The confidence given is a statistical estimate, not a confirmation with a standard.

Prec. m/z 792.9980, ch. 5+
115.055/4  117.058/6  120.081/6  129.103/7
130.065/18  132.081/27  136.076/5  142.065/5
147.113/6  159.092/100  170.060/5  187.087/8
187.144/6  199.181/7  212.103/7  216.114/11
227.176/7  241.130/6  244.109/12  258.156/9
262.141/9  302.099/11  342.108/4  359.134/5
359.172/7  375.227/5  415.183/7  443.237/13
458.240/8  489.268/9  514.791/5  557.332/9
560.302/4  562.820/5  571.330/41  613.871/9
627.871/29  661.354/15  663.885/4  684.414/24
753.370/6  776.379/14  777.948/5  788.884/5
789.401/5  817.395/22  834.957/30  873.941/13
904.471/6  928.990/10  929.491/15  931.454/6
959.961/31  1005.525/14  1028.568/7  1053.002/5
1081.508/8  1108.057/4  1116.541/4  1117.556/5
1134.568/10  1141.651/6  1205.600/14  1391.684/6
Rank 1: TRGQKPNFVIILADDMGWGDLGANWAETKDTANLDK (prob. 0.99)
PTMs: none
Molecular formula: C174H270N48O56S
Calculated monoisotopic mass: 3959.9476 Da
Precursor mass error: +1.5 ppm
Share of listed intensity explained: 83%
Backbone bonds with an ion: 29 of 35
Annotation:
115.055/4 [?]  117.058/6 [?]  120.081/6 [imm(F)]  129.103/7 [y1-H2O]
130.065/18 [?]  132.081/27 [?]  136.076/5 [?]  142.065/5 [?]
147.113/6 [y1]  159.092/100 [imm(W)]  170.060/5 [?]  187.087/8 [?]
187.144/6 [?]  199.181/7 [internal II-CO]  212.103/7 [internal PN]  216.114/11 [internal GW-CO]
227.176/7 [internal II]  241.130/6 [b2-NH3]  244.109/12 [internal GW]  258.156/9 [b2]
262.141/9 [y2]  302.099/11 [internal ADD]  342.108/4 [?]  359.134/5 [internal WGD]
359.172/7 [internal PNF]  375.227/5 [y3]  415.183/7 [internal LADD]  443.237/13 [b4]
458.240/8 [internal PNFV]  489.268/9 [y4]  514.791/5 [b9++]  557.332/9 [?]
560.302/4 [y5]  562.820/5 [b10-NH3++]  571.330/41 [b5]  613.871/9 [?]
627.871/29 [b11++]  661.354/15 [y6]  663.885/4 [?]  684.414/24 [b12++]
753.370/6 [y13++]  776.379/14 [y7]  777.948/5 [?]  788.884/5 [y14++]
789.401/5 [precursor-H2O^5]  817.395/22 [y15++]  834.957/30 [b15++]  873.941/13 [y16++]
904.471/6 [y8]  928.990/10 [b17++]  929.491/15 [b8]  931.454/6 [y17++]
959.961/31 [y18++]  1005.525/14 [y9]  1028.568/7 [b9]  1053.002/5 [y19++]
1081.508/8 [y20++]  1108.057/4 [b20++]  1116.541/4 [?]  1117.556/5 [?]
1134.568/10 [y10]  1141.651/6 [b10]  1205.600/14 [y11]  1391.684/6 [y12]

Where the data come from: Sample from Homo sapiens. Digestion: trypsin. Fragmented by HCD.